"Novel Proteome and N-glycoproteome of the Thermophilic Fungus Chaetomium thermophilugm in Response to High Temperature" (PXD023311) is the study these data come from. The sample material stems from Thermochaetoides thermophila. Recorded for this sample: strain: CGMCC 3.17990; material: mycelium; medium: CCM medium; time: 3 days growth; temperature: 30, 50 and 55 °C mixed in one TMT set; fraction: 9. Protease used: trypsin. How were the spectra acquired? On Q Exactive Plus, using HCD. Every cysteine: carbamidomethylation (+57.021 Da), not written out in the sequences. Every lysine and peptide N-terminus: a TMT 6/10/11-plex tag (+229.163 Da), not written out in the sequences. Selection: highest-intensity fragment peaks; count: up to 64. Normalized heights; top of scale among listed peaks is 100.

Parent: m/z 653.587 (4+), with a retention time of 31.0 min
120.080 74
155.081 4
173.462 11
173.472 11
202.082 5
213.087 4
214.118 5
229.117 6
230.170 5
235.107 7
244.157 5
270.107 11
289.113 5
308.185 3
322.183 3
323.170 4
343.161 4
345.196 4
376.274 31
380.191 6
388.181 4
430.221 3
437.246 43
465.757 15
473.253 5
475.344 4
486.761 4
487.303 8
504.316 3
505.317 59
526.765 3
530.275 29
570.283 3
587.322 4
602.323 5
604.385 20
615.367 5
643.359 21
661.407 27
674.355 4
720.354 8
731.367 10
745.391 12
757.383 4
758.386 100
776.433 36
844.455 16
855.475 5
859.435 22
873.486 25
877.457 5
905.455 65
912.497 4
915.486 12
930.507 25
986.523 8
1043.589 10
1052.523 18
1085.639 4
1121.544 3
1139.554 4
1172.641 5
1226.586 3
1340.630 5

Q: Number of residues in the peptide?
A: Peptide length = 20 residues.

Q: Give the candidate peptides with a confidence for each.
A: DQGIDFFSSNVELGPN(deam)GVEK
Conf.: 0.99

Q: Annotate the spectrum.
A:
m/z 758.386: b(5)
m/z 120.080: imm(F)
m/z 905.455: b(6)
m/z 505.317: y(2)
m/z 437.246: y(6) 2+
m/z 776.433: y(5)
m/z 376.274: y(1)
m/z 530.275: b(3)
m/z 661.407: y(4)
m/z 873.486: y(6)
m/z 930.507: y(7)
m/z 643.359: b(4)
m/z 604.385: y(3)
m/z 1052.523: b(7)
m/z 465.757: y(7) 2+
m/z 270.107: int(GPN(deam))
m/z 1043.589: y(8)
m/z 487.303: y(2)-H2O
m/z 235.107: int(FS)
m/z 229.117: int(ID)
m/z 289.113: int(SSN)
m/z 230.170: tag ion
m/z 877.457: a(6)
m/z 214.118: int(NV)
m/z 473.253: b(2)
m/z 1172.641: y(9)
m/z 202.082: int(SN)
m/z 615.367: a(4)
m/z 244.157: y(2)-H2O 2+
m/z 1340.630: b(10)
m/z 855.475: y(6)-H2O
m/z 1139.554: b(8)
m/z 345.196: b(1)
m/z 213.087: int(PN(deam))
m/z 388.181: int(SSNV)
m/z 912.497: y(7)-H2O
m/z 343.161: int(NVE)
m/z 155.081: int(GP)
m/z 1121.544: b(8)-H2O
m/z 1226.586: b(9)